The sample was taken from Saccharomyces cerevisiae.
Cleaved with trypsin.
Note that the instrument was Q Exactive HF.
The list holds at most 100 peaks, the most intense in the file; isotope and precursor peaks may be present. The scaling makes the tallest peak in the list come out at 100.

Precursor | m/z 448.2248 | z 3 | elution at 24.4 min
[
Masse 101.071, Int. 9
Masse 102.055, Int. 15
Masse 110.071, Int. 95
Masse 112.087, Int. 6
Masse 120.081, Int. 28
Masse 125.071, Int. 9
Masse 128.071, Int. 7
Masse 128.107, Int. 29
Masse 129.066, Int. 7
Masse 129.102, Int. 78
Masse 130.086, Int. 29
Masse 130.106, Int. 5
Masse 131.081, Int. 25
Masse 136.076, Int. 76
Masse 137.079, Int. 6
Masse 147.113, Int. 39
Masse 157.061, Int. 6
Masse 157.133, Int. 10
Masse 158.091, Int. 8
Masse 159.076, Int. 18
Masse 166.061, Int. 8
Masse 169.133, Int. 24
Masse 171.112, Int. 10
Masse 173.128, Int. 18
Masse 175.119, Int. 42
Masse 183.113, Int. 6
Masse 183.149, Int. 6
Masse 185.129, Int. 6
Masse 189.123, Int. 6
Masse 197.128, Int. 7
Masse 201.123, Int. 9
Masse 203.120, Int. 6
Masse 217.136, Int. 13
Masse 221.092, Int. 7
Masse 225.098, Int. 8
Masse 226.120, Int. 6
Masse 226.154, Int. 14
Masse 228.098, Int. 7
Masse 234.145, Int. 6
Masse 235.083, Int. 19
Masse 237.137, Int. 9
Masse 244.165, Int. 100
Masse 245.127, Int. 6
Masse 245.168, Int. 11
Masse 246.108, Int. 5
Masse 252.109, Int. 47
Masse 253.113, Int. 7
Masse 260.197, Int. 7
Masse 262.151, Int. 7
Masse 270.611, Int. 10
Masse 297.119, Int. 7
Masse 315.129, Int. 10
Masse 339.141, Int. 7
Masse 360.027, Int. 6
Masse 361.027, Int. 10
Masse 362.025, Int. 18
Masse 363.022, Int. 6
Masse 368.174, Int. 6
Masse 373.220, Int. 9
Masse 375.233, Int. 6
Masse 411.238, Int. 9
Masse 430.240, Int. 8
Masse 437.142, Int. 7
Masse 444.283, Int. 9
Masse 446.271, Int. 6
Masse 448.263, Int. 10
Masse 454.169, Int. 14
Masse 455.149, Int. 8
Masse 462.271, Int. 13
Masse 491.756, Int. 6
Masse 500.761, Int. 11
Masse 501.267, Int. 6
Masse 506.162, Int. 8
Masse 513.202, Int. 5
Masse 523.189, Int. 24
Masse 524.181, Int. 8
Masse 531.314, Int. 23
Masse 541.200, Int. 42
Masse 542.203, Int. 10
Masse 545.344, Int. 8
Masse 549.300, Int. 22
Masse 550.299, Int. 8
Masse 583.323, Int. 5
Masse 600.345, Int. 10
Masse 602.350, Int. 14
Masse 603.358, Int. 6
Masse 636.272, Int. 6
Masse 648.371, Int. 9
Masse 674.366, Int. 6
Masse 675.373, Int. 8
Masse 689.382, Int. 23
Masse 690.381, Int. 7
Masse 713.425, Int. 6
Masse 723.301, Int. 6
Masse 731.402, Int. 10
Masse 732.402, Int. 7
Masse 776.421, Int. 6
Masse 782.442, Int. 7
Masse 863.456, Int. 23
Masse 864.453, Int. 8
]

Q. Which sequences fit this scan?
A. NHSDSISASSLPK
Confidence: almost certain, 99%

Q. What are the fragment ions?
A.
| m/z | ion |
|---|---|
| 110.071 | immonium H |
| 129.102 | y1-H2O |
| 130.086 | y1-NH3 |
| 130.106 | y1-H2O 13C |
| 147.113 | y1 |
| 226.154 | y2-H2O |
| 228.098 | int(SAS-H2O) |
| 235.083 | b2-NH3 |
| 244.165 | y2 |
| 245.168 | y2 13C |
| 246.108 | int(SAS) |
| 252.109 | b2 |
| 253.113 | b2 13C |
| 339.141 | b3 |
| 437.142 | b4-NH3 |
| 444.283 | y4 |
| 454.169 | b4 |
| 513.202 | a5 |
| 523.189 | b5-H2O |
| 531.314 | y5 |
| 541.200 | b5 |
| 542.203 | b5 13C |
| 602.350 | y6 |
| 603.358 | y6 13C |
| 636.272 | b6-H2O |
| 689.382 | y7 |
| 690.381 | y7 13C |
| 723.301 | b7-H2O |